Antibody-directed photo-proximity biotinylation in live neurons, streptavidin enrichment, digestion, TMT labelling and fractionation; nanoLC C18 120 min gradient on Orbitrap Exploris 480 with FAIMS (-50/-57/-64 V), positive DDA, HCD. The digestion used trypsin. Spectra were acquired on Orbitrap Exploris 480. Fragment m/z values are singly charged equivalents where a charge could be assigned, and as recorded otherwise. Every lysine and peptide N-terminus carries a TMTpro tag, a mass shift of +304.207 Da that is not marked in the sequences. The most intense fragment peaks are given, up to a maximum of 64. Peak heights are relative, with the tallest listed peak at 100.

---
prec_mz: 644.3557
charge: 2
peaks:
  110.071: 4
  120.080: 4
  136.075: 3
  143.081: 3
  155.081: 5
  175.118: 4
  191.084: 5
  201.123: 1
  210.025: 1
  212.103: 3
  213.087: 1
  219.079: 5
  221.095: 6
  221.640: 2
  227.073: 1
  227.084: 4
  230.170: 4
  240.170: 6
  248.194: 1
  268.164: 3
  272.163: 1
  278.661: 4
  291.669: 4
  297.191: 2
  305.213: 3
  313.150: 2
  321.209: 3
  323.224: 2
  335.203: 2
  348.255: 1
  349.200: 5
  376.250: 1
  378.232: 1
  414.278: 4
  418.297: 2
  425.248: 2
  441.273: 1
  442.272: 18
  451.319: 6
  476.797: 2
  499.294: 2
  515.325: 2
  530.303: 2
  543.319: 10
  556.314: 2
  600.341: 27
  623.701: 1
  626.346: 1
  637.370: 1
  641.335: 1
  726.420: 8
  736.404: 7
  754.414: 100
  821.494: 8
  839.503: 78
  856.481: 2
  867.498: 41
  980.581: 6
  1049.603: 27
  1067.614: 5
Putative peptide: HTGPGLLSMA, 0.50; or HTGPGILSMA, 0.50
These differ only by I and L, which have the same mass.
Neutral mass: 1286.697 Da
Matched peaks under the best match:
221.095: y2
442.272: b1
543.319: b2
600.341: b3
754.414: b5
867.498: b6
980.581: b7
1067.614: b8
736.404: b5-18
425.248: b6-18(2+)
1049.603: b8-18
414.278: a1
515.325: a2
726.420: a5
839.503: a6
155.081: int GP
191.084: int SM-28
201.123: int LS
212.103: int GPG
219.079: int SM
268.164: int PGL
313.150: int TGPG
110.071: immonium H
305.213: cleaved tag